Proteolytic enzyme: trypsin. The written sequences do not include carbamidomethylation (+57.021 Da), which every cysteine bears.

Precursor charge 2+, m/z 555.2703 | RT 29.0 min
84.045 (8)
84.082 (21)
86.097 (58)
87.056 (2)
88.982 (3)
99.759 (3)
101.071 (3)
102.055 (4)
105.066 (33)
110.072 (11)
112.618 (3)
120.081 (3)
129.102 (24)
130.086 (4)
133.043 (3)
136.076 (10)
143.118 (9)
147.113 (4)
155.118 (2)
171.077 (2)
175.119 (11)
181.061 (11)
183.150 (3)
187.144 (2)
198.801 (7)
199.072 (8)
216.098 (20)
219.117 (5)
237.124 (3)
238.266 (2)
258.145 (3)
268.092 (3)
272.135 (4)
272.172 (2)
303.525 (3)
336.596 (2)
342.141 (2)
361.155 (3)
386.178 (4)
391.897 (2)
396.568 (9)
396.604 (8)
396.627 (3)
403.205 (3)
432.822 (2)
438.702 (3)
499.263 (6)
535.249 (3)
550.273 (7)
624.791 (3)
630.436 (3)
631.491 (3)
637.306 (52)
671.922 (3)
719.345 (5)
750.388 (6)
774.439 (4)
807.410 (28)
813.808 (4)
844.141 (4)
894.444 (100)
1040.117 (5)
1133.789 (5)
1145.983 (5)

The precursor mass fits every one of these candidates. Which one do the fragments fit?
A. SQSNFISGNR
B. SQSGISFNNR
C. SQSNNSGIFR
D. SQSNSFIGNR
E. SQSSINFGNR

It is B, SQSGISFNNR. Matched fragment ions of the b and y series: 4 for A, 8 for B, 4 for C, 4 for D and 4 for E.

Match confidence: high
Interpreted peaks: imm. Q-NH3 84.05, imm. L/I 86.10, imm. N 87.06, imm. Q 101.07, imm. F 120.08, y1 175.12, b2-NH3 199.07, b2 216.10, int. SGI 258.15, y2-NH3 272.14, b4-H2O 342.14, y3-NH3 386.18, y3 403.21, y4 550.27, y5 637.31, y6 750.39, y7 807.41, y8 894.44